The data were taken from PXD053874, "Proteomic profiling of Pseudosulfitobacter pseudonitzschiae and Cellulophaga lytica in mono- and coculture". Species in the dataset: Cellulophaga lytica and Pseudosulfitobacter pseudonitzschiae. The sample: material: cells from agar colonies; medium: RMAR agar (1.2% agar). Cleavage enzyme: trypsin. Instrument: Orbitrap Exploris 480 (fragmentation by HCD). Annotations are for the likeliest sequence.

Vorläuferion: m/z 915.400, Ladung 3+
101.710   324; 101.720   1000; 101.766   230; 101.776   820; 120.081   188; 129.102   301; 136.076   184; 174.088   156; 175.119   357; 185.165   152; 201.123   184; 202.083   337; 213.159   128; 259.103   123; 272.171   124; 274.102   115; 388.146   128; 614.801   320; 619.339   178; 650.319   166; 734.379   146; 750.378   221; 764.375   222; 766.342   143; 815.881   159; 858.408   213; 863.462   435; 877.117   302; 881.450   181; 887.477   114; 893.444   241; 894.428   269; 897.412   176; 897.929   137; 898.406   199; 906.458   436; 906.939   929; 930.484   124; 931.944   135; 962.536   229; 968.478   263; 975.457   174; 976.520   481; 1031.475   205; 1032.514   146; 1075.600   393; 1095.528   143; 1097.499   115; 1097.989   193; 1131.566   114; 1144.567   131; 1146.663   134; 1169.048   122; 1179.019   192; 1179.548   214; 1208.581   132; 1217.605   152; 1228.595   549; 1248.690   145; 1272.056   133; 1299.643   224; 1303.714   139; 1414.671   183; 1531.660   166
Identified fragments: y1 +R = 175.119, y6 = 734.379, y7 +F = 881.450, y8 +S = 968.478, y10 +PY = 1228.595, y10++ = 614.801, y11 +A = 1299.643, y11++ = 650.319, y12 +D = 1414.671, y13++ +L = 764.375, y15++ +GM = 858.408, y16++ +F = 931.944, y17++ +S = 975.457, y19++ +DE = 1097.499, y20++ +Y = 1179.019, y22++ +GE = 1272.056, b2 +NS = 202.083, b3 +G = 259.103, b4 +E = 388.146, y18-NH3++ = 1031.475, a2 = 174.088, int SGE = 274.102, imm. F = 120.081, imm. Y = 136.076
Best match: NSGEYDESFGMLDAPYSFTSDQKR
Chance of being right: 99%
Also possible: none found
Chemical formula: C118H170N30O44S | Calculated mass: 2743.1708 Da | Backbone bonds with an ion: 15 of 23 | Protein match: TonB-dependent receptor plug (Celly_0153, F0RGG3) | Position in protein: 260-283 | Taxon: Cellulophaga lytica | Order taken from the database: N1-S2, D6-E7, G10-M11, P15-Y16, T19-K23